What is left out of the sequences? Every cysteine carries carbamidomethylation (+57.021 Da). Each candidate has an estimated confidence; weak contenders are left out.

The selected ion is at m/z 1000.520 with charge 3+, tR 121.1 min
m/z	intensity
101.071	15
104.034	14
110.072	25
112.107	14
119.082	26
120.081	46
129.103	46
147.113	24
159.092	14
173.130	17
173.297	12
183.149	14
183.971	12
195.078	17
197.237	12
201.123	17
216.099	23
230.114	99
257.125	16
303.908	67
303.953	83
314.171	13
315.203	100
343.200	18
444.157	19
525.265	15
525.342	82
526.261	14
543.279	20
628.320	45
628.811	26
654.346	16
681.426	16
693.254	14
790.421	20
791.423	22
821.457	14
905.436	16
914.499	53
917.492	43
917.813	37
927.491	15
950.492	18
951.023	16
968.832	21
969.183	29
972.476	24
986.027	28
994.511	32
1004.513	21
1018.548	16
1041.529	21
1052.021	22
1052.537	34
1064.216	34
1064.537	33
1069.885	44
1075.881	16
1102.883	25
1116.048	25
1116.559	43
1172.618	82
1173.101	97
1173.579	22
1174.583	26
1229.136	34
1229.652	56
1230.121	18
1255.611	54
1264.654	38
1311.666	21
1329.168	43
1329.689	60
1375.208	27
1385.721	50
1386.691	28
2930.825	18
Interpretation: TQLEAILQDCPGNREPFISELLSQLK
Estimated confidence: fairly high
Mods: only the fixed ones
Elemental formula: C131H215N35O43S
Share of listed intensity explained: 35%
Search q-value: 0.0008
Order not fixed by the main ion series: T1-Q2, P11-L25
Matched peaks: 147.113 (y1); 914.499 (y16^2+); 994.511 (y17^2+); 1052.021 (y18^2+); 1116.048 (y19^2+); 1172.618 (y20^2+); 1229.136 (y21^2+); 1264.654 (y22^2+); 1329.168 (y23^2+); 1385.721 (y24^2+); 230.114 (b2); 343.200 (b3); 543.279 (b5); 129.103 (y1-H2O); 525.265 (b5-H2O); 526.261 (b5-NH3); 315.203 (a3); 314.171 (int. LEA); 101.071 (imm(Q)); 120.081 (imm(F)); 1116.559 (y19^2+ isotope)

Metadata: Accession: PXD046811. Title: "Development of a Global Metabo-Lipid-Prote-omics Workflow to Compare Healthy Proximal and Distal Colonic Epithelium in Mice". Biological source: Mus musculus. Experimental condition: genotype: wild type; health: healthy. The digesting enzyme was trypsin. Recorded with HCD fragmentation (instrument: Q Exactive HF-X).